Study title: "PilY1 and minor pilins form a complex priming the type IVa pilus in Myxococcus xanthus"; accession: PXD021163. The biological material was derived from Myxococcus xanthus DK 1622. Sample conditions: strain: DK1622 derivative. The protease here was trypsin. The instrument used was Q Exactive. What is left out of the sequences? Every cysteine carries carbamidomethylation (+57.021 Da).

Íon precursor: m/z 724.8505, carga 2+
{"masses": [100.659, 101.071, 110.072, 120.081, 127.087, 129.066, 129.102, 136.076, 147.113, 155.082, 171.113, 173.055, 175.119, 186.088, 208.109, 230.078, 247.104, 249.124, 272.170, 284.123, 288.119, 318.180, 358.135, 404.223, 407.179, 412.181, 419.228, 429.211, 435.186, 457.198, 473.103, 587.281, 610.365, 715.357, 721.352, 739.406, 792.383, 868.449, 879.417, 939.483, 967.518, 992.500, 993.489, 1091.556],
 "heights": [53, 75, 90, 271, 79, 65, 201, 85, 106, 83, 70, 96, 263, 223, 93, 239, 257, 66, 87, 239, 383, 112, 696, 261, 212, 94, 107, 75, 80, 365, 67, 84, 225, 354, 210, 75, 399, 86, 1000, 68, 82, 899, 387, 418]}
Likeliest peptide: DGGQVLSATTDASAR
Confidence: confident, 99%
PTMs: none
Formula: C57H97N19O25
Calculated monoisotopic mass: 1447.6903 Da
Mass error: -2.7 ppm
Share of listed intensity explained: 59%
Protein match: HEAT repeat domain-containing protein (MXAN_7309, Q1CW01)
Organism: Myxococcus xanthus
Annotated peaks: 101.071 (imm Q), 173.055 (b2), 175.119 (y1), 186.088 (int. GQ), 230.078 (b3), 288.119 (int. TDA), 358.135 (b4), 404.223 (y4), 429.211 (a5), 457.198 (b5), 721.352 (y7), 792.383 (y8), 879.417 (y9), 992.500 (y10), 1091.556 (y11)
Apparently also in the isolation window: QPGPEAEEPVAAPR, charge 2, m/z 724.36; its peaks: 272.170 (y2), 610.365 (y6), 739.406 (y7), 868.449 (y8), 939.483 (y9)